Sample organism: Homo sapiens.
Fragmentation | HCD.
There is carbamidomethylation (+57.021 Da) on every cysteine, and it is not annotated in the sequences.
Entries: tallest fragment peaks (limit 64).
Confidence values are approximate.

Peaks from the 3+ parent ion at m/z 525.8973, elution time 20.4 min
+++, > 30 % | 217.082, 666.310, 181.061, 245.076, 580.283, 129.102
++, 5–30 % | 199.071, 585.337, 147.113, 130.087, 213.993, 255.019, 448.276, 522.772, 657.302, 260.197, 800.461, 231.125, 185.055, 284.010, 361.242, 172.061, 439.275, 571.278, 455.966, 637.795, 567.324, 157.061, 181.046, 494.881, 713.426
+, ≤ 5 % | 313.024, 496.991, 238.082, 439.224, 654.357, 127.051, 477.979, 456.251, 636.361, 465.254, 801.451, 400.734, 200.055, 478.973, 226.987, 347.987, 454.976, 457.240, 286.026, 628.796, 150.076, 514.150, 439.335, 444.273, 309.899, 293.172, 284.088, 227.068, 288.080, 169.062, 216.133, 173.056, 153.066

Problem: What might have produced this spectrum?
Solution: {"DEGDDDESKHSTLK": "almost certain"}

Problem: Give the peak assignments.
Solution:
y1: 147.11
y2: 260.20
y3: 361.24
y4: 448.28
y5: 585.34
y5++: 293.17
y6: 713.43
y7: 800.46
y7++: 400.73
y8++: 465.25
y9++: 522.77
y10++: 580.28
y11++: 637.80
y12++: 666.31
b2: 245.08
y1-H2O: 129.10
y1-NH3: 130.09
y5-H2O: 567.32
y8-H2O++: 456.25
y10-H2O++: 571.28
y11-H2O++: 628.80
y12-H2O++: 657.30
b2-H2O: 227.07
b3-H2O: 284.09
b5-H2O: 514.15
a2: 217.08
int. GD: 173.06
int. SK: 216.13
int. GDD: 288.08

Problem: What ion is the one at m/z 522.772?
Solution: The ion at m/z 522.772 is y9++, corresponding to the last 9 residues (DESKHSTLK), charge 2+.

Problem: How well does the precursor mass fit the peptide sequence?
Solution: The calculated m/z comes out at 525.8972, for an error of +0.3 ppm.